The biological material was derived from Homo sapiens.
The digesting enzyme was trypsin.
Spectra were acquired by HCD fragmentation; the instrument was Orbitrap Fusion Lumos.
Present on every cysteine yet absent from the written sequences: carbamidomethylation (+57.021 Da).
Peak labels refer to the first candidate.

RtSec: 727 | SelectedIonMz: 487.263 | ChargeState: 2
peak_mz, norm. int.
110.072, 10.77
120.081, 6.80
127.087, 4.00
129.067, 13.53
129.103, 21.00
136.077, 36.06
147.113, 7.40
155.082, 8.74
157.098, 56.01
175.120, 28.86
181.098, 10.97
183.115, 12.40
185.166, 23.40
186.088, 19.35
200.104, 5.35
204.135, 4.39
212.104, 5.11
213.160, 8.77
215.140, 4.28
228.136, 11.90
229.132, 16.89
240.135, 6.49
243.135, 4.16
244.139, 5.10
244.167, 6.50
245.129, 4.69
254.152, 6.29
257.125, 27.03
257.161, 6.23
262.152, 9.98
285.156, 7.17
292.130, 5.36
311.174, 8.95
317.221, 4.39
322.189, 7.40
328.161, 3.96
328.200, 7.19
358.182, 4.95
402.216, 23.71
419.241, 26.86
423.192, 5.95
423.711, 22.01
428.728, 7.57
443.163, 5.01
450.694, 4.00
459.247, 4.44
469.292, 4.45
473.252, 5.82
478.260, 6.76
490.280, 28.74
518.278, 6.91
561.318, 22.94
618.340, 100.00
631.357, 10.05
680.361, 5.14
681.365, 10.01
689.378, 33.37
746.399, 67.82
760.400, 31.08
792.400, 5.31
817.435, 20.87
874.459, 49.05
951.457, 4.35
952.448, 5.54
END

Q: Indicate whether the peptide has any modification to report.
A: The answer is no.

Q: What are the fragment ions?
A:
175.120 y1
322.189 y2
419.241 y3
490.280 y4
561.318 y5
618.340 y6
689.378 y7
746.399 y8
817.435 y9
874.459 y10
157.098 b2
228.136 b3
285.156 b4
402.216 y3-NH3
473.252 y4-NH3
129.103 a2
257.161 a4
478.260 precursor-H2O++
129.067 GA internal
186.088 GAG internal
200.104 AGA internal
240.135 AAP internal
245.129 PF internal
257.125 GAGA internal
120.081 immonium F

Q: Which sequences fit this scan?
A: {"VGAGAGAAPFR": 0.99}

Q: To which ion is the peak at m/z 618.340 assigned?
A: It is y6 at m/z 618.340: the last 6 residues (GAAPFR), charge 1+.

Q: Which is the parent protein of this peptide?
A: RNA-binding protein 15 (RBM15, Q96T37), residues 349 to 359.

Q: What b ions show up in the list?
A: b2, b3 and b4.

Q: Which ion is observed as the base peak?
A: The ion y6 gives the peak at m/z 618.340; it corresponds to the last 6 residues (GAAPFR), charge 1+.